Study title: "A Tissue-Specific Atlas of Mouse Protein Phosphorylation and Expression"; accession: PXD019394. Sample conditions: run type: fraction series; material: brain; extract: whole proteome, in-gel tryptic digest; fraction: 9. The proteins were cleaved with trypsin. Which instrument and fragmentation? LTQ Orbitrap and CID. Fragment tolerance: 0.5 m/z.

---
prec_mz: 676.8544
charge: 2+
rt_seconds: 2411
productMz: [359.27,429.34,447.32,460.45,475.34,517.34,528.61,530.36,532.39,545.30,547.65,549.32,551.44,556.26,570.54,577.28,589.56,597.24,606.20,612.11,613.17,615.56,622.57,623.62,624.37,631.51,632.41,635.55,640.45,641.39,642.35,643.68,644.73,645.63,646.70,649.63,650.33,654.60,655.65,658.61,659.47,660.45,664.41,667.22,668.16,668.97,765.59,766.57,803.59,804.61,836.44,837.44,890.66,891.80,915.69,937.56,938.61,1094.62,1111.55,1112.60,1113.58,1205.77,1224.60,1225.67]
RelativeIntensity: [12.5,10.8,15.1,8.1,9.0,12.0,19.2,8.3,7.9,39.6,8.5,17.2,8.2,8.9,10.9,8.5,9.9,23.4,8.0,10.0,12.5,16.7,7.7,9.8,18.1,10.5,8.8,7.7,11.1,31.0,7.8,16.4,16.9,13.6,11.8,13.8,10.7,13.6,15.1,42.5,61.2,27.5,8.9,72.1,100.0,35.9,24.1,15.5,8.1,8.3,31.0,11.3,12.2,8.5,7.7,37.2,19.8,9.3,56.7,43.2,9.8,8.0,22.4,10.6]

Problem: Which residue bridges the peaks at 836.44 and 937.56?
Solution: Measured gap 101.12 versus residue mass 101.05: a match to threonine (T).

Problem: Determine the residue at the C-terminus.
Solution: Residue: arginine (R).

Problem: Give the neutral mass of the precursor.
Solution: It comes to 1351.694 Da, via (m/z − 1.00728) × 2.

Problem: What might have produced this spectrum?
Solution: KIC(+71.04)TASENFLR, 90%

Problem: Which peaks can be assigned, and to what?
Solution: 517.34 -> b(4), 532.39 -> y(4)-NH3, 549.32 -> y(4), 556.26 -> y(9)++, 668.16 -> precursor-H2O++, 836.44 -> y(7), 837.44 -> y(7) isotope, 937.56 -> y(8), 938.61 -> y(8) isotope, 1111.55 -> y(9), 1112.60 -> y(9) isotope, 1224.60 -> y(10), 1225.67 -> y(10) isotope